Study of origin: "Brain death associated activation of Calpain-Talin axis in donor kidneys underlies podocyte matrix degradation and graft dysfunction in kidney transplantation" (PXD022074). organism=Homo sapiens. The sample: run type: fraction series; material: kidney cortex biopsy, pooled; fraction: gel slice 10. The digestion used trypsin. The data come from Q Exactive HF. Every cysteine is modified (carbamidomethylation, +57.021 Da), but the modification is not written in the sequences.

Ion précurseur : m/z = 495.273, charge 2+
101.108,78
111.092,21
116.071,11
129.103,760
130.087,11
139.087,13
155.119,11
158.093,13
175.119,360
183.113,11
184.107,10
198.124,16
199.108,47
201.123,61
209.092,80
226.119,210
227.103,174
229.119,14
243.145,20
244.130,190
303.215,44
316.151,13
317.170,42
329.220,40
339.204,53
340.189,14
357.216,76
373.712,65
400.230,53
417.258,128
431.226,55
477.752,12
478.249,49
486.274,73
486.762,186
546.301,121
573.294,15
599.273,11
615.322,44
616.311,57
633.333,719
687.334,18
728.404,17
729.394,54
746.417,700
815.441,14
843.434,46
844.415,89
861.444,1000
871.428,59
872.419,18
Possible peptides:
  KDISENKR (secure, 99%)
Modified residues: none
Chemical formula: C40H72N14O15
Monoisotopic mass: 988.5302 Da
Share of listed intensity explained: 81%
Bond coverage: 7 of 7
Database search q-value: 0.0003
Protein match: Heat shock cognate 71 kDa protein (HSPA8, P11142)
Position in protein: 251-258
Protein's organism: Homo sapiens
Observed mass: 988.531 Da
Order taken from the database: none
Marked peaks:
ion	m/z
y1	175.119
y2	303.215
y3	417.258
y4	546.301
y5	633.333
y5++	317.170
y6	746.417
y6++	373.712
y7	861.444
y7++	431.226
b2	244.130
b3	357.216
b5	573.294
b6	687.334
y1-NH3	158.093
y3-NH3	400.230
y5-H2O	615.322
y5-NH3	616.311
y6-H2O	728.404
y6-NH3	729.394
y7-H2O	843.434
y7-NH3	844.415
b2-H2O	226.119
b2-NH3	227.103
b3-H2O	339.204
b3-NH3	340.189
a1	101.108
a3	329.220
p-H2O++	486.274
p-NH3++	486.762
internal IS-H2O	183.113
internal IS	201.123
internal DI	229.119
internal NK	243.145
internal DIS	316.151